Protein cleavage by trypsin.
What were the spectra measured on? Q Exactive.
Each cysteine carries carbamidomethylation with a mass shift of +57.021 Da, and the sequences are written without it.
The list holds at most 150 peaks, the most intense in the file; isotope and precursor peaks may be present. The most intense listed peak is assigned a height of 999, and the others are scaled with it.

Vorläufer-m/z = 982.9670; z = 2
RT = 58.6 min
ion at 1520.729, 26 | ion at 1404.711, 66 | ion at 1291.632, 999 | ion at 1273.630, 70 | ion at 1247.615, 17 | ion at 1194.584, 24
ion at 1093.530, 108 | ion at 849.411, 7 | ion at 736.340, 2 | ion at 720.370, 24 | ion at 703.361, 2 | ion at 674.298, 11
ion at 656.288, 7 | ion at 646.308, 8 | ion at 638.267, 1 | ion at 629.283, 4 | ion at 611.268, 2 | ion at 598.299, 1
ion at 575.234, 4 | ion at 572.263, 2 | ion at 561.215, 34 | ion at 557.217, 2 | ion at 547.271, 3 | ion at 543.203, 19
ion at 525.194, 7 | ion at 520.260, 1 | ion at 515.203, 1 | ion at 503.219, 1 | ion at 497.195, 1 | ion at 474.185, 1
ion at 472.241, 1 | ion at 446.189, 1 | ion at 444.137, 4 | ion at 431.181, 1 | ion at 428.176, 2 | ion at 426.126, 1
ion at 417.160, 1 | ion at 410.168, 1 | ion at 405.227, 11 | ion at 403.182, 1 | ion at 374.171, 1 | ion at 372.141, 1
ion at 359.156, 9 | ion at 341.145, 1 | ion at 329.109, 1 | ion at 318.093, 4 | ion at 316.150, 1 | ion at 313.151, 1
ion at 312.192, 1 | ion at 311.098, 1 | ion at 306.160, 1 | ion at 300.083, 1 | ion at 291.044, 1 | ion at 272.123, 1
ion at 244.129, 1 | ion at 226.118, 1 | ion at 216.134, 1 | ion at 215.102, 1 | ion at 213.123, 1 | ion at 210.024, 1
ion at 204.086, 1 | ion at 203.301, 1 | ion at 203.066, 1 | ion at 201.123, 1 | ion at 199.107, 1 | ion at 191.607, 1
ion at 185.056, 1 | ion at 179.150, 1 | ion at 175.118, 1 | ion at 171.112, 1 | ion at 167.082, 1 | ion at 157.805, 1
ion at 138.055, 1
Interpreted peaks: 175.12 = y1 +R, 306.16 = y2 +M, 405.23 = y3 +V, 520.26 = y4 +D, 720.37 = y6 +SL, 849.41 = y7 +E, 1093.53 = y9 +PF, 547.27 = y9^2+, 1194.58 = y10 +T, 1291.63 = y11 +P, 1404.71 = y12 +I, 244.13 = b3 +SGV, 359.16 = b4 +D, 446.19 = b5 +S, 561.22 = b6 +D, 674.30 = b7 +I, 1273.63 = y11-H2O, 226.12 = b3-H2O, 341.15 = b4-H2O, 428.18 = b5-H2O, 543.20 = b6-H2O, 656.29 = b7-H2O, 216.13 = a3, 171.11 = internal PT-CO, 185.06 = internal DS-H2O, 199.11 = internal PT, 201.12 = internal SL, 203.07 = internal DS, 215.10 = internal VD, 272.12 = internal GVD, 300.08 = internal DSD-H2O, 312.19 = internal IPT, 316.15 = internal SDI, 318.09 = internal DSD, 374.17 = internal PFE, 417.16 = internal VDSD
Matches:
1. SGVDSDIPTPFESLDVMR | 90%
Elemental formula: C84H133N21O31S
Monoisotopic mass: 1963.9197 Da
Mass error: -0.1 ppm
Bonds covered: 13 of 17
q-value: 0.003
Measured neutral mass: 1963.919 Da